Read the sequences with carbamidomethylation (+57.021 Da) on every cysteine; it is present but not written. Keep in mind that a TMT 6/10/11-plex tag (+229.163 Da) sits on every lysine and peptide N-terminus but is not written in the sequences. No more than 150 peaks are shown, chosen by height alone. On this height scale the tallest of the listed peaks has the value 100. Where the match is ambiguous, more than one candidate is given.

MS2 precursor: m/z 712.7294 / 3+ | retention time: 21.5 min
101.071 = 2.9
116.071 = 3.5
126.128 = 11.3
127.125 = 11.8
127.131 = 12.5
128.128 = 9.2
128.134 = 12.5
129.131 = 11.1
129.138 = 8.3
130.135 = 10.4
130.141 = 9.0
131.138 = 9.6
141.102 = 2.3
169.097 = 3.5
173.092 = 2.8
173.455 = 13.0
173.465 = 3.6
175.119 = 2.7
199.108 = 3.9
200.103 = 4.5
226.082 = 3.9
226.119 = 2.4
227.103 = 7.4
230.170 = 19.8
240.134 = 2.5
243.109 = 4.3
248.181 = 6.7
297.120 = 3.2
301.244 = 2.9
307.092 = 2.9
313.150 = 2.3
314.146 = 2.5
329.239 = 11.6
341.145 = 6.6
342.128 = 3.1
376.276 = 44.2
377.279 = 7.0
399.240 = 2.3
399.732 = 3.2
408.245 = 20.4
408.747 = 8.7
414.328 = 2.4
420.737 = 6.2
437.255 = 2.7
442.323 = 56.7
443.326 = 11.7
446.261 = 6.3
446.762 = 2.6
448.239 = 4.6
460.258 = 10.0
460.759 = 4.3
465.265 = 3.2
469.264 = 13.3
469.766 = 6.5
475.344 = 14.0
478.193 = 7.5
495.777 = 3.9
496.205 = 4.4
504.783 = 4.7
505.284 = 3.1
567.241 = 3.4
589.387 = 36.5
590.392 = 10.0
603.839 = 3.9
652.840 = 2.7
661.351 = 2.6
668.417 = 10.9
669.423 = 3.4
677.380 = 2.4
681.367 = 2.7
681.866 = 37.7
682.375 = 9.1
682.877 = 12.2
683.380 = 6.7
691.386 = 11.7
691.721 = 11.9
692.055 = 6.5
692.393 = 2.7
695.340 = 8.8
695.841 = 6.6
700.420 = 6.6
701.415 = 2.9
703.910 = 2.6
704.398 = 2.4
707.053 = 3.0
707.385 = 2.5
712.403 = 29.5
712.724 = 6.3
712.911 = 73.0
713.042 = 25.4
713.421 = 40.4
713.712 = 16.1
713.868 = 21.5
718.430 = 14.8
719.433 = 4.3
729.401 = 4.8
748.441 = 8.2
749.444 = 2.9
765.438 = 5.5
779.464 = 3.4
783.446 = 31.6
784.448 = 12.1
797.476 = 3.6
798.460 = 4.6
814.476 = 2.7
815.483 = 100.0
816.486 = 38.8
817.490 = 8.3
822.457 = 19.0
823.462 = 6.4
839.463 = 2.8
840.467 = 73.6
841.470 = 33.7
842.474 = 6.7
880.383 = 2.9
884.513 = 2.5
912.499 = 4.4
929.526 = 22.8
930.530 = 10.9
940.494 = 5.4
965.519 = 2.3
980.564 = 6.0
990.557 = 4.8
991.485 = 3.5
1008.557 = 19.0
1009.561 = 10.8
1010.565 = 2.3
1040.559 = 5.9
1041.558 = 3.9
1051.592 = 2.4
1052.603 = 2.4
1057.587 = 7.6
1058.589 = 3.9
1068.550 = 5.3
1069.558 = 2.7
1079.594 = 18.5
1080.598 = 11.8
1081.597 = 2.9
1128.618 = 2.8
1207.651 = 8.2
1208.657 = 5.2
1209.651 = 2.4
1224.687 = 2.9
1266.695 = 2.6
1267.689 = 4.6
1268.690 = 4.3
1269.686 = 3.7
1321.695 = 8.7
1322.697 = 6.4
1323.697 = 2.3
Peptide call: VIPEDGPAAQNPENVK
Match confidence: 99%
PTMs: only the fixed ones
Formula: C88[13C]8H156N22[15N]2O30
Calculated mass: 2135.1628 Da
Backbone bonds with an ion: 13 of 15
Protein: 2-oxoglutarate dehydrogenase complex component E1 (OGDH, Q02218)
Organism: Homo sapiens
Residues whose order the peaks leave open: P3-E4, P7-A8
Peaks accounted for: 101.071 immonium Q; 126.128 tag reporter; 127.125 tag reporter; 127.131 tag reporter; 128.128 tag reporter; 128.134 tag reporter; 129.131 tag reporter; 129.138 tag reporter; 130.135 tag reporter; 130.141 tag reporter; 131.138 tag reporter; 141.102 internal PA-CO; 169.097 internal PA; 199.108 internal PE-CO; 200.103 internal AQ; 226.119 internal GPA; 227.103 internal PE; 230.170 whole tag; 240.134 internal PAA; 243.109 internal QN; 301.244 a1; 314.146 internal AQN; 329.239 b1; 341.145 internal NPE; 342.128 internal PED; 376.276 y1; 377.279 y1+i; 399.240 y5-H2O²⁺; 399.732 y5-NH3²⁺; 408.245 y5²⁺; 408.747 y5²⁺+i; 414.328 a2; 442.323 b2; 443.326 b2+i; 465.265 y6²⁺; 475.344 y2; 496.205 internal PEDGP; 567.241 internal PEDGPA; 589.387 y3; 590.392 y3+i; 668.417 b4; 669.423 b4+i; 700.420 y4-H2O; 707.053 precursor-NH3³⁺; 707.385 precursor-NH3³⁺+i; 712.724 precursor³⁺; 718.430 y4; 719.433 y4+i; 765.438 b5-H2O; 783.446 b5; 784.448 b5+i; 797.476 y5-H2O; 798.460 y5-NH3; 815.483 y5; 816.486 y5+i; 817.490 y5+2i; 822.457 b6-H2O; 823.462 b6-H2O+i; 840.467 b6; 841.470 b6+i; 842.474 b6+2i; 912.499 y6-NH3; 929.526 y6; 930.530 y6+i; 980.564 a8; 1008.557 b8; 1009.561 b8+i; 1010.565 b8+2i; 1040.559 y7-NH3; 1041.558 y7-NH3+i; 1051.592 a9; 1052.603 a9+i; 1057.587 y7; 1058.589 y7+i; 1079.594 b9; 1080.598 b9+i; 1081.597 b9+2i; 1128.618 y8; 1207.651 b10; 1208.657 b10+i; 1209.651 b10+2i; 1321.695 b11; 1322.697 b11+i; 1323.697 b11+2i

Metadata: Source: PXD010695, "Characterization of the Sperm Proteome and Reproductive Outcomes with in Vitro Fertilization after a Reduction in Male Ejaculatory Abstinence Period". The sample was sourced from Homo sapiens. Recorded for this sample: material: sperm from semen; clinical group: normal. The digest was prepared with trypsin. Note that the data were acquired on Orbitrap Fusion with HCD fragmentation.